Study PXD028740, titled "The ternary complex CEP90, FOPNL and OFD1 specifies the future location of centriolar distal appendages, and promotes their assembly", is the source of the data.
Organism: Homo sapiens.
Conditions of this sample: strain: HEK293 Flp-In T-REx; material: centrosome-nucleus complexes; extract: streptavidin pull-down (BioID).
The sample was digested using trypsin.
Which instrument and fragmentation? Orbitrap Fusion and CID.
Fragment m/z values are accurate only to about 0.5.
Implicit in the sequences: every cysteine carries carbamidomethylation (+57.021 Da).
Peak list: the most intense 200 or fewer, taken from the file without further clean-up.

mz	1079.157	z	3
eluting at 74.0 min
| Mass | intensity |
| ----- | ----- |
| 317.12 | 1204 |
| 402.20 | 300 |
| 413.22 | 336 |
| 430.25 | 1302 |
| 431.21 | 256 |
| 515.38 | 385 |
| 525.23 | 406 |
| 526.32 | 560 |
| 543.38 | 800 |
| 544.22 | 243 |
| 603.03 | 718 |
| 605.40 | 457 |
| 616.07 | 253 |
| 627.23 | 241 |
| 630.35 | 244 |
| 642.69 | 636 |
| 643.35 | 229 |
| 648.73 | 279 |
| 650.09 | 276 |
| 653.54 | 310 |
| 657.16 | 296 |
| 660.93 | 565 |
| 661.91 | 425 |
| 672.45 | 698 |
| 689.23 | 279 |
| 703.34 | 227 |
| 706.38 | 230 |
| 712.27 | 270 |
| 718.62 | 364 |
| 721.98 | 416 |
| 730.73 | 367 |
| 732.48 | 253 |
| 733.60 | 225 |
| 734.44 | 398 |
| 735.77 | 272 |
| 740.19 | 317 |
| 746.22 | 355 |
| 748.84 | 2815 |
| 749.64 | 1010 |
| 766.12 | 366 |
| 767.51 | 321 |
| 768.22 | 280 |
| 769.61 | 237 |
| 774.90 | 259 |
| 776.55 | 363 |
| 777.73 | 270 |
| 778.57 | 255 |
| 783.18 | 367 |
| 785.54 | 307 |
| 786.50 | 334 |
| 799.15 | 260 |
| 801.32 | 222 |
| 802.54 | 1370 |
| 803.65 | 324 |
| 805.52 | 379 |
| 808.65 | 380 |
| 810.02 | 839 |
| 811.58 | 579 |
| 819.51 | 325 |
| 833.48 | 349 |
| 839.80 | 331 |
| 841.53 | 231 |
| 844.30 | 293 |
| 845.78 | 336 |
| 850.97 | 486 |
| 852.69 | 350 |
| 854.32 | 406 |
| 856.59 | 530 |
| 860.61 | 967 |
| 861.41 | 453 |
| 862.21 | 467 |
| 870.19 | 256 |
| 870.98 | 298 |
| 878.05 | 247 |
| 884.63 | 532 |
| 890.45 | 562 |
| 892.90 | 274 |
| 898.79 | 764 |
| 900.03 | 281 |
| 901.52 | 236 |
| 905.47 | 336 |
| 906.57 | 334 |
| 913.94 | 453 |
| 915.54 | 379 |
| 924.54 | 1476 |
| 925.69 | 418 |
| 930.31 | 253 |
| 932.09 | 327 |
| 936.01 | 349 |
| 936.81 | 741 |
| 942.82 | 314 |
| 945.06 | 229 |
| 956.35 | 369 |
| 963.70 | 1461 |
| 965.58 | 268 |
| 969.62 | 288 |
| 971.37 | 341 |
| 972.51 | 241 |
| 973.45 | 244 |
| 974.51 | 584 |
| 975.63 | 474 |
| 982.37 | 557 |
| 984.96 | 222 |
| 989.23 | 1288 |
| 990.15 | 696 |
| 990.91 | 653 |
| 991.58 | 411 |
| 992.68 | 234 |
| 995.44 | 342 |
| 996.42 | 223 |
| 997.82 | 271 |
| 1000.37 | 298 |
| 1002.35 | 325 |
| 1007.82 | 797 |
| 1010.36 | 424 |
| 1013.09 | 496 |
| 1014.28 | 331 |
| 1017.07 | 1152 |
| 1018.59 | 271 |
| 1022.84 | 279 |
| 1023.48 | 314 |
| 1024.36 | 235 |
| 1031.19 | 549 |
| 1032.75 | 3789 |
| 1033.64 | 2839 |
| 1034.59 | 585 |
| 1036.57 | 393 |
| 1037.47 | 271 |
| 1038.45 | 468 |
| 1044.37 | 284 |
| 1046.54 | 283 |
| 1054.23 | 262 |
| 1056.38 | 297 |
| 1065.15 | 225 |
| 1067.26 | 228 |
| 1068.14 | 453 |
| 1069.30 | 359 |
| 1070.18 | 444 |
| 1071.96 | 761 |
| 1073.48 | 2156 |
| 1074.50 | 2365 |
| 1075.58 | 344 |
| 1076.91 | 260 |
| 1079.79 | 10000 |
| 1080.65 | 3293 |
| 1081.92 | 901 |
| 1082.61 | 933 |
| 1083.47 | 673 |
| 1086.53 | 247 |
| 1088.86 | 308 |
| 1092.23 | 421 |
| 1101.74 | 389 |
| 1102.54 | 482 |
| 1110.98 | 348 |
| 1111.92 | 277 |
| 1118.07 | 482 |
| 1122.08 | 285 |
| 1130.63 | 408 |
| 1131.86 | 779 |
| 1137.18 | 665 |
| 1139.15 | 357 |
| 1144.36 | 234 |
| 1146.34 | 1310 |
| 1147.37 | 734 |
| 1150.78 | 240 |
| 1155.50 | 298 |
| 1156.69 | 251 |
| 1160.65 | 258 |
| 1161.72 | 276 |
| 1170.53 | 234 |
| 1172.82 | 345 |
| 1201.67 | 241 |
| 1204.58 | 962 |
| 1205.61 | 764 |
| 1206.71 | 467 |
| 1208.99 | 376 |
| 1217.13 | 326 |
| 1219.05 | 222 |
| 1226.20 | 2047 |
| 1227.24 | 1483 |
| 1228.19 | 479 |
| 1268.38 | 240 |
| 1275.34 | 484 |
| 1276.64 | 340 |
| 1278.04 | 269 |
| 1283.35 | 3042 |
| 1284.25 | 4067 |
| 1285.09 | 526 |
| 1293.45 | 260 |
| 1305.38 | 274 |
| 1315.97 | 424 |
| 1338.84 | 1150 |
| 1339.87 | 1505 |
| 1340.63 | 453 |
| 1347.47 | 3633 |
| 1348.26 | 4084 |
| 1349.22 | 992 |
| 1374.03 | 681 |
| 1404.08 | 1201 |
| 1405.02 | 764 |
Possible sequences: {"SNDLLQNCQVSEEDGRGEPAMESSQIVSR": 0.99}
PTMs: only the fixed ones; Chemical formula: C128H211N41O53S2; Calculated monoisotopic mass: 3234.4517 Da; Bond coverage: 15 of 28; Protein: Pericentriolar material 1 protein (PCM1, Q15154); Position in protein: 180-208; Precursor neutral mass: 3234.449 Da; Specificity: one end was not made by the enzyme
Labelled peaks:
m/z 317.12: b3
m/z 413.22: b4-NH3
m/z 430.25: b4
m/z 431.21: b4 iso1
m/z 525.23: b5-H2O
m/z 543.38: b5
m/z 544.22: b5 iso1
m/z 776.55: y7
m/z 785.54: b7
m/z 802.54: y15^2
m/z 905.47: y8
m/z 924.54: y17^2
m/z 989.23: y18^2
m/z 1032.75: y19^2
m/z 1036.57: y9
m/z 1037.47: y9 iso1
m/z 1081.92: y20^2
m/z 1146.34: y21^2
m/z 1204.58: y11
m/z 1205.61: y11 iso1
m/z 1226.20: y22^2
m/z 1283.35: y23^2
m/z 1347.47: y24^2